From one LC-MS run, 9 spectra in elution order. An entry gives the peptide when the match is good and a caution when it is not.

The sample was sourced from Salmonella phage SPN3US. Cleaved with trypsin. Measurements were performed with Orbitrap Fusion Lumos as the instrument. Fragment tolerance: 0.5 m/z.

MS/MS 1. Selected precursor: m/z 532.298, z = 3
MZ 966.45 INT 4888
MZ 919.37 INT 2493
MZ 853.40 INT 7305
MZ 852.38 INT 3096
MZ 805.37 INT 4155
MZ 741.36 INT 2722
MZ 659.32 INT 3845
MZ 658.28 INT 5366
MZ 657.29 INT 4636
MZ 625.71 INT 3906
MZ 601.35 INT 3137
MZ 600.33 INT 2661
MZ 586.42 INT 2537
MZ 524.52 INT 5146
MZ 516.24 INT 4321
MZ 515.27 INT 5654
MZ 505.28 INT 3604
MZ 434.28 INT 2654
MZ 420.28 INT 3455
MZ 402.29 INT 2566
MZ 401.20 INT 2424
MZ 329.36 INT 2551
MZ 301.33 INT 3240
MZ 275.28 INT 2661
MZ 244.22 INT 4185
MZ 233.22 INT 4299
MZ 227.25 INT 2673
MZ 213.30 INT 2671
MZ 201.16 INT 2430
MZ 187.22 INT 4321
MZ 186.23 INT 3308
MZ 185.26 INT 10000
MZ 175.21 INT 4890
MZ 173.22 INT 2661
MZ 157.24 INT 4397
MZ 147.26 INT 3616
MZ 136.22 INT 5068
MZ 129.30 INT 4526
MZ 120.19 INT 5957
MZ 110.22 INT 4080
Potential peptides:
#1 IASPEVEVLGPNTIR (confidence 0.90)
Calculated monoisotopic mass: 1593.8726 Da
Bonds covered: 5 of 14
Measured neutral mass: 1593.872 Da
Residues the ladder does not order: S3-L9, P11-I14
What each peak is:
m/z 157.24: a2 or y1-H2O
m/z 175.21: y1
m/z 185.26: b2
m/z 244.22: a3
m/z 329.36: y6++
m/z 600.33: y5
m/z 657.29: y6
m/z 741.36: y14++

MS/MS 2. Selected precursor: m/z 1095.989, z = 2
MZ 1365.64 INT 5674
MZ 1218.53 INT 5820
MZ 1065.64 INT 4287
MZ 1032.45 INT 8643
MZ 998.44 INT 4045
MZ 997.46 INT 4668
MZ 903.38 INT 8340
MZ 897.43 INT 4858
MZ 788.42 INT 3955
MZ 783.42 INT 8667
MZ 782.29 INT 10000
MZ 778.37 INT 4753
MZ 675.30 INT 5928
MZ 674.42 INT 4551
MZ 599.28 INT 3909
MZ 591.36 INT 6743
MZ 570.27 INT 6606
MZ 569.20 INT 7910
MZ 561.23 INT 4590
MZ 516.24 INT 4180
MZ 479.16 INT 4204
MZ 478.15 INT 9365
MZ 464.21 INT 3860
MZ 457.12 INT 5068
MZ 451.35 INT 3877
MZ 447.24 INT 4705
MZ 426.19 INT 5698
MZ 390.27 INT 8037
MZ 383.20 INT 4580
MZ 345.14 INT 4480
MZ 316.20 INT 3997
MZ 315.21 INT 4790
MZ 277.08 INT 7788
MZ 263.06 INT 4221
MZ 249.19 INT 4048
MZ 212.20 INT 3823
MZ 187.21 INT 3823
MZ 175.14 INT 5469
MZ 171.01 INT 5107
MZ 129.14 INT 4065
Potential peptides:
#1 IGETDM(ox)YFWEDLNNSNVK (confidence 0.99)
Calculated monoisotopic mass: 2189.9576 Da
Bonds covered: 10 of 17
Measured neutral mass: 2189.963 Da
Residues the ladder does not order: I1-G2, E3-D5, M6-Y7, S15-K18
What each peak is:
m/z 129.14: y1-H2O
m/z 171.01: b2
m/z 383.20: b4-H2O
m/z 447.24: y4
m/z 516.24: b5
m/z 561.23: y5
m/z 675.30: y6
m/z 788.42: y7
m/z 903.38: y8
m/z 1032.45: y9
m/z 1218.53: y10
m/z 1365.64: y11

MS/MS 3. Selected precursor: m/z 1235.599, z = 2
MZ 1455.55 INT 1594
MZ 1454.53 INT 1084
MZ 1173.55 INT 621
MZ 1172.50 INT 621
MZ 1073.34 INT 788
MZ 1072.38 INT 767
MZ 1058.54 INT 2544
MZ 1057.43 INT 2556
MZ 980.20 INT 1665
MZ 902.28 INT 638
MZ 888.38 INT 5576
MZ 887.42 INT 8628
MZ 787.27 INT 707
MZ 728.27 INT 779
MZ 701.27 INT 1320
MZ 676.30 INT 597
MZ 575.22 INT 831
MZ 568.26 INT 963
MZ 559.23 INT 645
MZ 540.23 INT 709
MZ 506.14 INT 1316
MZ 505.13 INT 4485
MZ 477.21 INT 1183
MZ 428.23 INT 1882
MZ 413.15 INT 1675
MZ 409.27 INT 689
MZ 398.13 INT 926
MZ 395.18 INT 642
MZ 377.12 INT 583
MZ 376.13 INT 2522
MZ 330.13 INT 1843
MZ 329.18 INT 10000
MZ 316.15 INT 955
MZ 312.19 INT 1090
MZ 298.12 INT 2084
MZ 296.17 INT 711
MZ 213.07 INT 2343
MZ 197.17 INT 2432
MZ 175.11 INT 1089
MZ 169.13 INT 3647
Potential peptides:
#1 DSIPVPDYEPNADGIPNTFVPGR (confidence 0.99)
Calculated monoisotopic mass: 2469.1812 Da
Bonds covered: 11 of 22
Measured neutral mass: 2469.183 Da
Residues the ladder does not order: D1-I3, P6-E9, P10-A12, G14-N17, P21-G22
What each peak is:
m/z 175.11: y1
m/z 298.12: b3-H2O
m/z 312.19: y3-NH3
m/z 316.15: b3
m/z 329.18: y3
m/z 395.18: b4-H2O
m/z 413.15: b4
m/z 428.23: y4
m/z 575.22: y5
m/z 676.30: y6
m/z 728.27: y14++
m/z 887.42: y8 or b8
m/z 980.20: y18++
m/z 1057.43: y10
m/z 1172.50: y11
m/z 1454.53: y14

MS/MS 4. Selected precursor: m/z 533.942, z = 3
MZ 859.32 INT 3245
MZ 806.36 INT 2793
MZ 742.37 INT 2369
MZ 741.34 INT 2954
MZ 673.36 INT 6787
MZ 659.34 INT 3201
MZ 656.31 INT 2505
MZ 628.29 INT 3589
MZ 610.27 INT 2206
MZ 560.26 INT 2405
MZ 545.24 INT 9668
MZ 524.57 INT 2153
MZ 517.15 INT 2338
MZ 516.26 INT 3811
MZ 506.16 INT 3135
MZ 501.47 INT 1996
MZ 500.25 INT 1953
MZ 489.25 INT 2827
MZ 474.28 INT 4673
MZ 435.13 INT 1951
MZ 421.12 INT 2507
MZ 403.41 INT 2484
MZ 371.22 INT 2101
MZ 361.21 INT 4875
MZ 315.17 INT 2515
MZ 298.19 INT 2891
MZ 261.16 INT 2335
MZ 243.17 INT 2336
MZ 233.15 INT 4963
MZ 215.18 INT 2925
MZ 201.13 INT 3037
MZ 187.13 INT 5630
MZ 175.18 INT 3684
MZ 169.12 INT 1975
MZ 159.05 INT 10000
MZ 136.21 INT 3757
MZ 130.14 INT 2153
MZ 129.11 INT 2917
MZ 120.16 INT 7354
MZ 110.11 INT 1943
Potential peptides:
#1 QADIEALWQAIGER (confidence 0.99)
Calculated monoisotopic mass: 1598.8053 Da
Bonds covered: 8 of 13
Measured neutral mass: 1598.804 Da
Residues the ladder does not order: Q1-D3, I4-A6, G12-E13
What each peak is:
m/z 159.05: immonium W
m/z 175.18: y1
m/z 298.19: b3-NH3
m/z 315.17: b3
m/z 361.21: y3
m/z 371.22: b7++
m/z 474.28: y4
m/z 545.24: y5
m/z 610.27: b6-H2O
m/z 628.29: b6
m/z 656.31: y6-NH3
m/z 673.36: y6
m/z 741.34: b7
m/z 859.32: y7

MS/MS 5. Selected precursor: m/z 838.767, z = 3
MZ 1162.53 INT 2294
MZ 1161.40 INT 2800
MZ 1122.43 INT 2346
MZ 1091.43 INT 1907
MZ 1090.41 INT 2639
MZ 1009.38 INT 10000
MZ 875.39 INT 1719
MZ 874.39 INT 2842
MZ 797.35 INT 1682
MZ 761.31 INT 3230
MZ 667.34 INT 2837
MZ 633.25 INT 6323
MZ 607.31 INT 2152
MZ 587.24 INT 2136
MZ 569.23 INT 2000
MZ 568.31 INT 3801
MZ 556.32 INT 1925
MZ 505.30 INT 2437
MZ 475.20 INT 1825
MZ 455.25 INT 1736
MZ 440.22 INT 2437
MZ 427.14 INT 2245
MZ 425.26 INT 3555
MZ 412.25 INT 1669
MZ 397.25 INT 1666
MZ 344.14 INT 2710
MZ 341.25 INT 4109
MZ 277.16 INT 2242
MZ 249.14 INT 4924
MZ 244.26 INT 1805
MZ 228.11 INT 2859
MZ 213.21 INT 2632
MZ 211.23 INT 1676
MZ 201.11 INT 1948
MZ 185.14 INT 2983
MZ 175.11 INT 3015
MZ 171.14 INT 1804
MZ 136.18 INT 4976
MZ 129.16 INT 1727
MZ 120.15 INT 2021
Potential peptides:
#1 LYSSAFPLVDVTVIPDDEIAGHR (confidence 0.90)
#2 IVQAGVVPMDTAAVASELQGTWNR as its M+1 isotope (confidence 0.05)
More than one peptide fits the precursor and some of the fragments.
Calculated monoisotopic mass: 2513.2802 Da
Bonds covered: 7 of 22
Measured neutral mass: 2513.279 Da
Residues the ladder does not order: L1-Y2, S3-V13, P15-D16, D17-I19, G21-H22
What each peak is (first sequence):
m/z 120.15: immonium F
m/z 136.18: immonium Y
m/z 175.11: y1
m/z 185.14: y3++
m/z 249.14: a2
m/z 277.16: b2
m/z 440.22: y4
m/z 505.30: y9++
m/z 797.35: y7
m/z 1009.38: y9
m/z 1122.43: y10

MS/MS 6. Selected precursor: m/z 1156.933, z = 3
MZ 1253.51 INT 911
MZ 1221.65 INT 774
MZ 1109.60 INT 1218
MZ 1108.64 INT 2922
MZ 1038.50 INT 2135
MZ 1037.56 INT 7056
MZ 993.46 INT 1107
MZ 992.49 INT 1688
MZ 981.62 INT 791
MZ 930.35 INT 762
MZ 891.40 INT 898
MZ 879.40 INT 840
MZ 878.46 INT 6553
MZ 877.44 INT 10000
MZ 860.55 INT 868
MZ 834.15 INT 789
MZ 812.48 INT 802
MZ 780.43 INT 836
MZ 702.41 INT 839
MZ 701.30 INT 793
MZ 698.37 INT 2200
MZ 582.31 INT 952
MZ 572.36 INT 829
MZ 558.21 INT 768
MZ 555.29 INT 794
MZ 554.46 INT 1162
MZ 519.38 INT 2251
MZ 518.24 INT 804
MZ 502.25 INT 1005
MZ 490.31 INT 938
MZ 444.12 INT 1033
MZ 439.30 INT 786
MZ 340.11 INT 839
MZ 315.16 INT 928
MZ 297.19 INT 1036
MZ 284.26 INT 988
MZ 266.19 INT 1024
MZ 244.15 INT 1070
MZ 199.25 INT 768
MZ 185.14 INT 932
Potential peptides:
#1 KFELTQDM(ox)VWGAINSDPSVLLAPGANPVQNIK (confidence 0.60)
#2 something unlisted (confidence 0.40)
Measured neutral mass: 3467.777 Da
What each peak is:
m/z 490.31: a4
m/z 502.25: y4
m/z 518.24: b4
m/z 519.38: y10++
m/z 698.37: y6
m/z 812.48: y7
m/z 992.49: b8-NH3
m/z 993.46: b8-NH3 iso1
m/z 1037.56: y10
m/z 1038.50: y10 iso1
m/z 1108.64: y11
m/z 1109.60: y11 iso1
m/z 1221.65: y12

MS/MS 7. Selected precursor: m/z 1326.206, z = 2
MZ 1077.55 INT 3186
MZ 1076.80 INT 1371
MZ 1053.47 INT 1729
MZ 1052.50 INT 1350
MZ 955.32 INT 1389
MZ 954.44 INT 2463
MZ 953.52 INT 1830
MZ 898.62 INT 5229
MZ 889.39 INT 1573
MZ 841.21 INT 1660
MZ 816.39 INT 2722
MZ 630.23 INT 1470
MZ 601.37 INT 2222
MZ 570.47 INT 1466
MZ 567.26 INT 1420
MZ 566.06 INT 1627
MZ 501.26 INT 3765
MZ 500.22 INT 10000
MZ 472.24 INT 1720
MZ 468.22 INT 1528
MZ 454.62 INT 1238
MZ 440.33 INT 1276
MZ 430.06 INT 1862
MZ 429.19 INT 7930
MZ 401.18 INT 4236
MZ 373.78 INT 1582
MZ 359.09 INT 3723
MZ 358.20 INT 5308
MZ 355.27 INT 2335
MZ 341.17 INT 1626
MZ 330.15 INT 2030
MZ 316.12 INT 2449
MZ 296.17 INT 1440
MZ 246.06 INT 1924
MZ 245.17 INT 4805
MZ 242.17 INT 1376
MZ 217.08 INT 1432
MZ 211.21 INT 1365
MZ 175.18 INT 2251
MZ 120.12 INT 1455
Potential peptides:
#1 (pyro)-QFGLAPFLPEQIQFVHSQELLAR (confidence 0.99)
Calculated monoisotopic mass: 2650.3908 Da
Bonds covered: 9 of 22
Measured neutral mass: 2650.397 Da
Residues the ladder does not order: Q1-G3, P6-P9, E10-F14, S17-Q18, E19-A22
What each peak is:
m/z 120.12: immonium F
m/z 175.18: y1
m/z 316.12: b3
m/z 341.17: y3-H2O
m/z 401.18: a4
m/z 429.19: b4
m/z 430.06: b4 iso1
m/z 472.24: y4 or a5
m/z 500.22: b5
m/z 501.26: b5 iso1
m/z 601.37: y5
m/z 816.39: y7
m/z 953.52: y8
m/z 954.44: b9
m/z 955.32: b9 iso1
m/z 1052.50: y9
m/z 1076.80: y18++

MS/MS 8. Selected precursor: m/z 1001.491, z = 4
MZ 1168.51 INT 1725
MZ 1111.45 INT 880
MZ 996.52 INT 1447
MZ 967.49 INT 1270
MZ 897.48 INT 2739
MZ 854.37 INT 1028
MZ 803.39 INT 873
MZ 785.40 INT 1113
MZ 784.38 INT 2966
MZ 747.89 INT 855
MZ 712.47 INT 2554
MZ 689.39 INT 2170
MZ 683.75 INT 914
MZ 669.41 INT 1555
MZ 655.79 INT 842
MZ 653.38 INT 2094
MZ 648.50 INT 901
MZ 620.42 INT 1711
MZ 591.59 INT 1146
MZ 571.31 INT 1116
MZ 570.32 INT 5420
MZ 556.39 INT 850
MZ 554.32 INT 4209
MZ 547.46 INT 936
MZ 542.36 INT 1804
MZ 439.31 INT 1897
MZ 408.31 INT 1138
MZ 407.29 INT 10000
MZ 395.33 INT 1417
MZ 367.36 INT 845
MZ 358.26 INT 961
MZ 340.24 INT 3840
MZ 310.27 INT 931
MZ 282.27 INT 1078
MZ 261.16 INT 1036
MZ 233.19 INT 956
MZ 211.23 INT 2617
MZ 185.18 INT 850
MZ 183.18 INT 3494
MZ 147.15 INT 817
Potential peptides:
#1 IAPIFFNTM(ox)EDAGALPIEVDVSNLNM(ox)GDVIDVYPYK (confidence 0.90)
Calculated monoisotopic mass: 4001.9319 Da
Bonds covered: 19 of 35
Measured neutral mass: 4001.935 Da
Residues the ladder does not order: I1-A2, T8-D11, A12-G13, L15-M26
What each peak is:
m/z 147.15: y1
m/z 185.18: b2
m/z 282.27: b3
m/z 310.27: y2
m/z 395.33: b4
m/z 407.29: y3
m/z 408.31: y3 iso1
m/z 542.36: b5
m/z 556.39: y9++
m/z 570.32: y4
m/z 571.31: y4 iso1
m/z 648.50: b11++
m/z 669.41: y5
m/z 689.39: b6
m/z 712.47: b13++
m/z 747.89: b14++
m/z 784.38: y6
m/z 785.40: y6 iso1
m/z 803.39: b7
m/z 897.48: y7
m/z 996.52: y8
m/z 1111.45: y9
m/z 1168.51: y10

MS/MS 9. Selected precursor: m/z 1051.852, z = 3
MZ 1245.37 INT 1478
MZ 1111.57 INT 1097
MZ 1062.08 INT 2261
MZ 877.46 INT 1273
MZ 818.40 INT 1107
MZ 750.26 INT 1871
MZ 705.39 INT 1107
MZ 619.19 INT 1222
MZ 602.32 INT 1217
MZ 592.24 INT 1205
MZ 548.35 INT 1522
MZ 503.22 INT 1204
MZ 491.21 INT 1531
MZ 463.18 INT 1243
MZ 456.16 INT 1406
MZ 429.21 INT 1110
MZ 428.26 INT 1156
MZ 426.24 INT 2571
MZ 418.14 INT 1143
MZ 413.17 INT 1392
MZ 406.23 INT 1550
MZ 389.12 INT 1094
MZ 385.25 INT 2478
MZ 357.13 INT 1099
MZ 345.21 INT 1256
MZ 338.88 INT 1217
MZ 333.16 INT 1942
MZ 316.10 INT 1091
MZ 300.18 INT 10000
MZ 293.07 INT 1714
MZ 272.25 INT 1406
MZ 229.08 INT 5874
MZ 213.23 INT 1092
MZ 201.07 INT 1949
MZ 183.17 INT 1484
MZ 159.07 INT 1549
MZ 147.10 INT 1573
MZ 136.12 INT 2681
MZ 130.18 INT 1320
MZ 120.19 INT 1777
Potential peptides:
#1 LDALYELNVMEQVYNLGHSTIMQSAWK (confidence 0.99)
Calculated monoisotopic mass: 3152.5311 Da
Bonds covered: 11 of 26
Measured neutral mass: 3152.534 Da
Residues the ladder does not order: L1-D2, Y5-E6, L7-N8, M10-I21, S24-A25
What each peak is:
m/z 136.12: immonium Y
m/z 147.10: y1
m/z 159.07: immonium W
m/z 201.07: a2
m/z 229.08: b2
m/z 300.18: b3
m/z 316.10: y2-NH3
m/z 333.16: y2
m/z 413.17: b4
m/z 491.21: y4
m/z 602.32: y5-NH3
m/z 619.19: y5
m/z 705.39: b6
m/z 750.26: y6
m/z 818.40: b7 or y14++
m/z 1062.08: y18++
m/z 1111.57: y19++